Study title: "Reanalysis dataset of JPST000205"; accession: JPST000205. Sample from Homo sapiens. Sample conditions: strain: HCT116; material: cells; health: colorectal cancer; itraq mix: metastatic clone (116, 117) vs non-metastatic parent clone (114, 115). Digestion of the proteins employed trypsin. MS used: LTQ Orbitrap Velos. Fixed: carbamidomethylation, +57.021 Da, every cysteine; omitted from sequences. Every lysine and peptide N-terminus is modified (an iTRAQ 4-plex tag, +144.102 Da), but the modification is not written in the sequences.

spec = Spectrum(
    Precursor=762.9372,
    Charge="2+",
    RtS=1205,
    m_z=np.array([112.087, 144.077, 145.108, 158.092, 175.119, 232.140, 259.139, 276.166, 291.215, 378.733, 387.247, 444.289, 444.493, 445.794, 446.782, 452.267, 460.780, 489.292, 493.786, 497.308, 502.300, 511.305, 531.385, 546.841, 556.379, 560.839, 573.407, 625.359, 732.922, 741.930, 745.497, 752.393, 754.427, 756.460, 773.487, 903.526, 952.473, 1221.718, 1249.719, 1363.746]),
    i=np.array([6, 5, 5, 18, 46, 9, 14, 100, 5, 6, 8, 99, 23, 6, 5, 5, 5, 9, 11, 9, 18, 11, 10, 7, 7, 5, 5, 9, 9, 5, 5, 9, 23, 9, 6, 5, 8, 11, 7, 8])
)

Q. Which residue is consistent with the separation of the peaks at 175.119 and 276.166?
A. The interval measures 101.047 and matches threonine (T), residue mass 101.048.

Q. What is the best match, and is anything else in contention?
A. KRAEFTVETR
Estimated confidence: secure
Competing matches: n/a

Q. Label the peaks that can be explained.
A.
112.087 Imm-R-NH3
145.108 tag ion
158.092 y1-NH3
175.119 y1
259.139 y2-NH3
276.166 y2
452.267 b5-NH3(2+)
460.780 b5(2+)
502.300 b6-H2O(2+)
511.305 b6(2+)
556.379 b2-NH3
560.839 b7(2+)
573.407 b2
625.359 b8(2+)
745.497 a4
752.393 y6
754.427 precursor-NH3(2+)
756.460 b4-NH3
773.487 b4
903.526 b5-NH3
952.473 y8
1221.718 a8
1249.719 b8